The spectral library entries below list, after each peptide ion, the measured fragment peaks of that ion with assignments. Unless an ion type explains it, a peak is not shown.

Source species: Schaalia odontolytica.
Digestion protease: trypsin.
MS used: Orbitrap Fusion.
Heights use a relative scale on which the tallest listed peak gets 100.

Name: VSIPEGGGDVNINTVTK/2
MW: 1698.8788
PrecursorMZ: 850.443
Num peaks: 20
129.102 2 y1-H2O
173.128 2 SI-CO internal
187.106 3 b2
199.106 3 PE-CO internal
201.123 2 SI internal
216.096 2 NT internal
227.101 3 PE internal
248.159 2 y2
282.179 2 b3-H2O
284.123 2 PEG internal
513.190 2 PEGGGD internal
562.316 3 y5
789.439 6 y7
1060.573 4 y10
1117.584 3 y11
1174.613 19 y12
1303.646 6 y13
1382.696 7 y14-H2O
1400.699 100 y14
1513.770 8 y15
Posterior probability: 90%

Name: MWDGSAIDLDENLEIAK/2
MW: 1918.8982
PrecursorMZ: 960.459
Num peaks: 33
129.102 2 y1-H2O
147.112 2 y1
159.091 9 immonium W
218.150 7 y2
260.087 3 DGS internal
290.132 39 a2
302.113 6 WD internal
318.126 18 b2
331.124 4 DGSA internal
331.233 8 y3
359.134 6 WDG internal
433.153 12 b3
446.164 2 WDGS internal
460.276 10 y4
490.173 4 b4
573.361 5 y5
577.207 3 b5
648.241 9 b6
687.403 10 y6
733.337 2 a7
743.320 4 b7-H2O
761.330 5 b7
816.445 18 y7
876.352 2 b8
931.472 30 y8
1044.555 32 y9
1142.557 3 y10-NH3
1159.583 100 y10
1272.665 63 y11
1343.703 38 y12
1430.736 15 y13
1487.755 30 y14
1602.781 46 y15
Posterior probability: 99%

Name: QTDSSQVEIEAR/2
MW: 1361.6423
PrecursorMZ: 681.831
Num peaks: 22
175.070 4 SS internal
175.118 11 y1
202.118 4 a2
212.103 4 b2-H2O
213.086 5 b2-NH3
216.097 6 SQ internal
246.156 25 y2
375.198 20 y3
415.144 13 b4-NH3
488.284 24 y4
617.324 82 y5
630.241 4 b6-NH3
716.393 75 y6
729.305 4 b7-NH3
827.422 7 y7-NH3
844.453 41 y7
857.366 3 b8-H2O
931.482 40 y8
1018.515 42 y9
1099.484 6 b10-H2O
1133.545 100 y10
1234.585 14 y11
Posterior probability: 99%

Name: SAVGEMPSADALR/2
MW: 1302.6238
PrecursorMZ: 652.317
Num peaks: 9
159.076 16 b2
175.119 9 y1
286.138 8 VGE internal
632.329 7 y6
643.316 11 precursor-H2O^2
643.808 6 precursor-NH3^2
729.390 100 y7
989.476 10 y9
1046.493 67 y10
Posterior probability: 99%

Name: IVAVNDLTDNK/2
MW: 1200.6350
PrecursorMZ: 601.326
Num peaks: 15
129.102 4 y1-H2O
185.165 37 a2
213.160 20 b2
261.154 6 y2
284.196 10 b3
376.185 4 y3
477.231 9 y4
590.316 8 y5
705.345 9 y6
802.371 5 y7-NH3
819.383 34 y7
918.451 22 y8
971.462 5 y9-H2O
989.487 100 y9
1088.567 11 y10
Posterior probability: 99%